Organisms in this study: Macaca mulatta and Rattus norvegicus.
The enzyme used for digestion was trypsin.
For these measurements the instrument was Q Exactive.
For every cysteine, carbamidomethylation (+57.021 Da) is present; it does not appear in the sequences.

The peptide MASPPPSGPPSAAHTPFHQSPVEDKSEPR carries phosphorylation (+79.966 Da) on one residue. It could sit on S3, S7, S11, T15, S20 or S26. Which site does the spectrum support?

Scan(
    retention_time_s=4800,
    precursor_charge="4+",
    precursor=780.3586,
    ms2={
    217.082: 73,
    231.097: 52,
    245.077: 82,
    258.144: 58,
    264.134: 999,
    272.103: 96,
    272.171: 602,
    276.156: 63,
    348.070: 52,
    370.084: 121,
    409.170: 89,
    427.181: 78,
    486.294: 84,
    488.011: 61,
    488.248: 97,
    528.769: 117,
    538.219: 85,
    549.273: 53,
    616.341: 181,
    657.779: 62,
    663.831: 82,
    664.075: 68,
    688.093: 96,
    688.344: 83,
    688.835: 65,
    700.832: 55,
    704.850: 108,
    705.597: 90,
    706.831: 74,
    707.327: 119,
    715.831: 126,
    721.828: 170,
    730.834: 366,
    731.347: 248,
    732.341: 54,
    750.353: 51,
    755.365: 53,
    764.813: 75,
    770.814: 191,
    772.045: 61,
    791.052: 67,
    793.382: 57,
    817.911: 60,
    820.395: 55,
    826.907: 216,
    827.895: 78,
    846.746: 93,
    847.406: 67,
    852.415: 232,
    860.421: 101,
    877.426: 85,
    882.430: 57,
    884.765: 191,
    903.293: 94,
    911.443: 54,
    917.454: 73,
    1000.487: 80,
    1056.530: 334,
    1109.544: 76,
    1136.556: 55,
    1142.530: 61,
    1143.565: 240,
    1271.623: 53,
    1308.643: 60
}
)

site: S3 | peptide: MAS(+79.97)PPPSGPPSAAHTPFHQSPVEDKSEPR. The site that agrees with b3 at 370.084, y24 3+ at 852.415 and y25 3+ at 884.765 is S3 and not S7. Placement on S3 fits b3 at 370.084, y24 3+ at 852.415 and y25 3+ at 884.765; placement on S11 does not. Checked against b3 at 370.084, y24 3+ at 852.415 and y25 3+ at 884.765: S3 fits, no fit for T15.

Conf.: highly likely, 95%
Ion assignments: y2 = 272.171; y4 = 488.248; y5 = 616.341; y9 = 1056.530; y9 2+ = 528.769; y10 = 1143.565; y11 = 1271.623; y12 2+ = 704.850; y14 2+ = 826.907; y15 2+ = 877.426; y21 3+ = 772.045; y22 3+ = 791.052; y24 3+ = 852.415; y25 3+ = 884.765; y26 4+ = 688.093; b3 = 370.084; b3-H3PO4 = 272.103; y26 4+ M+1 = 688.344